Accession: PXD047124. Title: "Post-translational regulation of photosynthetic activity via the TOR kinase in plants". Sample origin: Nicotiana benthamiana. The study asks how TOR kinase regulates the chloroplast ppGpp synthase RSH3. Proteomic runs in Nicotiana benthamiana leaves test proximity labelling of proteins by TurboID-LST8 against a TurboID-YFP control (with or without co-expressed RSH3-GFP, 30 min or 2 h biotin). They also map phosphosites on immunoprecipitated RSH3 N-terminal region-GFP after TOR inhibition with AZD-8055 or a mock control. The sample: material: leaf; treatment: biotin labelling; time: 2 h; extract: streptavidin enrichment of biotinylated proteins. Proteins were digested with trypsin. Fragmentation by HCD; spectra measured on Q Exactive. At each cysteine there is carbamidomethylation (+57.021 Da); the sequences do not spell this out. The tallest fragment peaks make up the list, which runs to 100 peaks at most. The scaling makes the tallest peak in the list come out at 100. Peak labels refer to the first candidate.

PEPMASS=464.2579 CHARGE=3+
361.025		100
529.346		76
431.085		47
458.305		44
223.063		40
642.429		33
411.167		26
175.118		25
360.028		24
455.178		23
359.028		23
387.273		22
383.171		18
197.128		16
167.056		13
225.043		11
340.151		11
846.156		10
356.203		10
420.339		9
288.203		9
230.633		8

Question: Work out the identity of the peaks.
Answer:
y1+: 175.118
y2+: 288.203
y3+: 387.273
y4+: 458.305
y5+: 529.346
y6+: 642.429
b3-H2O+: 340.151
b4-H2O+: 455.178

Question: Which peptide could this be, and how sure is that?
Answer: ELDDYLLAAVIR (99%)